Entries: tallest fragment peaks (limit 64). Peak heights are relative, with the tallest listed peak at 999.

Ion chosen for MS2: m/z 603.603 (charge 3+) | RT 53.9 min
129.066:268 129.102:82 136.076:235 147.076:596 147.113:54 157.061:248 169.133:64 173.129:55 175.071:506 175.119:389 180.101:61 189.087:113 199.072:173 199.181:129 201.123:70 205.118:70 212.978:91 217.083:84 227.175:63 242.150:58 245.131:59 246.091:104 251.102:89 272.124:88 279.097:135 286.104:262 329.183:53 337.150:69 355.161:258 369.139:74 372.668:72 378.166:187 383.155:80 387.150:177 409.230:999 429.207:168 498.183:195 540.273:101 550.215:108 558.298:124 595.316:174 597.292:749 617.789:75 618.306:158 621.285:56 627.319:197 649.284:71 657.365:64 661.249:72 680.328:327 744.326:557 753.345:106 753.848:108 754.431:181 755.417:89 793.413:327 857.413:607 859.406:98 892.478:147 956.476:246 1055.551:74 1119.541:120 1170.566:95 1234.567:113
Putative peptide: SSEN[Deamidated]GVDYVIM[Oxidation]GMPHR - fairly high, 95%
PTMs: deamidation on N4 and oxidation on M11
Chemical formula: C75H117N21O27S2
Bond coverage: 11 of 15
Observed mass: 1807.787 Da
Residues whose order the peaks leave open: N4-V6, P14-H15
Fragment matches: 136.076 imm(Y); 147.076 a2; 157.061 b2-H2O; 175.071 b2; 175.119 y1; 189.087 int. SE-CO; 199.072 int. SE-H2O; 205.118 y3++; 217.083 int. SE; 251.102 int. DY-CO; 272.124 int. N[Deamidated]GV; 279.097 int. DY; 286.104 b3-H2O; 372.668 y6++; 378.166 int. VDY; 387.150 int. N[Deamidated]GVD; 409.230 y3; 429.207 y7++; 540.273 y4; 597.292 y5; 617.789 y10++; 680.328 y6-CH4SO; 744.326 y6; 753.345 y13++; 753.848 y13++ M+1; 793.413 y7-CH4SO; 857.413 y7; 892.478 y8-CH4SO; 956.476 y8; 1119.541 y9; 1170.566 y10-CH4SO; 1234.567 y10

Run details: Source organism: Bos taurus. Sample details: strain: German Holstein; material: kidney cortex and medulla; medium: total mixed ration, 15% crude protein. Digestion enzyme: trypsin. The spectra were recorded on Q Exactive HF.